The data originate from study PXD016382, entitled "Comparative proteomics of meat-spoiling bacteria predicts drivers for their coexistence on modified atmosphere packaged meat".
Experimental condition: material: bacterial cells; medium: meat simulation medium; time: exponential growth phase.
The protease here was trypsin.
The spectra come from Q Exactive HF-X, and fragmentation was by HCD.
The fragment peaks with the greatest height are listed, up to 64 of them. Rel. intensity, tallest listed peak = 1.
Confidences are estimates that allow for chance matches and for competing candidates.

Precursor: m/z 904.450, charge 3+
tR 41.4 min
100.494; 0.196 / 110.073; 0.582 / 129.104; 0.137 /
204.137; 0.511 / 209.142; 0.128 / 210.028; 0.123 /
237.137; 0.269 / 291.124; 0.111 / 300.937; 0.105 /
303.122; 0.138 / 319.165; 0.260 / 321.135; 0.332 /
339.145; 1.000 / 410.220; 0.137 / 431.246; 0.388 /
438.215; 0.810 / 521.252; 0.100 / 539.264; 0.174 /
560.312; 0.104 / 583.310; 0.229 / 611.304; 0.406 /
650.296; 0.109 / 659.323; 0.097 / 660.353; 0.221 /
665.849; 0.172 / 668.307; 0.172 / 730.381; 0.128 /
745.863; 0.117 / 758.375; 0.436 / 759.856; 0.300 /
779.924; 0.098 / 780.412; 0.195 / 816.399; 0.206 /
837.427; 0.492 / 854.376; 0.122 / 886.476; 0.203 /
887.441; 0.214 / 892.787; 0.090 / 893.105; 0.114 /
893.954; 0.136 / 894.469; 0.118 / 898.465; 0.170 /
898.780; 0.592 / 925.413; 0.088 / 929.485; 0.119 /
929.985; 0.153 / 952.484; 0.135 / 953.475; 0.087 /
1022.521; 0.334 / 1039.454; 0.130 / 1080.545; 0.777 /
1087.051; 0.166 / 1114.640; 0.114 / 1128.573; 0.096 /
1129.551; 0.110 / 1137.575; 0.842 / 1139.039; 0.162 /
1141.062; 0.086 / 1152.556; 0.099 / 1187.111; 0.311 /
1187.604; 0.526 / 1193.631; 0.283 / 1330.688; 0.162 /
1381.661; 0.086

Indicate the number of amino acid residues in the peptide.
26 residues.

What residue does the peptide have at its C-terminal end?
That is lysine (K).

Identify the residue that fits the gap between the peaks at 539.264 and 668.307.
The gap comes to 129.043. The residue that fits is glutamate (E), residue mass 129.043.

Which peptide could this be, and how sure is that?
NSHVTEGEAGGITQHIGAYQTQLN[Deamidated]GK (99%)

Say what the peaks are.
110.073 = imm H, 129.104 = y1-H2O, 204.137 = y2, 209.142 = internal HV-CO, 237.137 = internal HV, 319.165 = y3, 321.135 = b3-H2O, 339.145 = b3, 410.220 = a4, 438.215 = b4, 521.252 = b5-H2O, 539.264 = b5, 560.312 = y5, 650.296 = b6-H2O, 665.849 = y12^2+, 668.307 = b6, 759.856 = b15^2+, 780.412 = y14^2+, 816.399 = b16^2+, 837.427 = y24^3+, 854.376 = b8, 898.780 = precursor-NH3^3+, 925.413 = b9, 929.485 = y18^2+, 929.985 = y18^2+ iso1, 952.484 = y8, 1022.521 = y20^2+, 1039.454 = b11, 1080.545 = y10, 1087.051 = y21^2+, 1128.573 = y22-H2O^2+, 1137.575 = y22^2+, 1187.111 = y23^2+, 1187.604 = y23^2+ iso1, 1193.631 = y11, 1330.688 = y12, 1381.661 = b14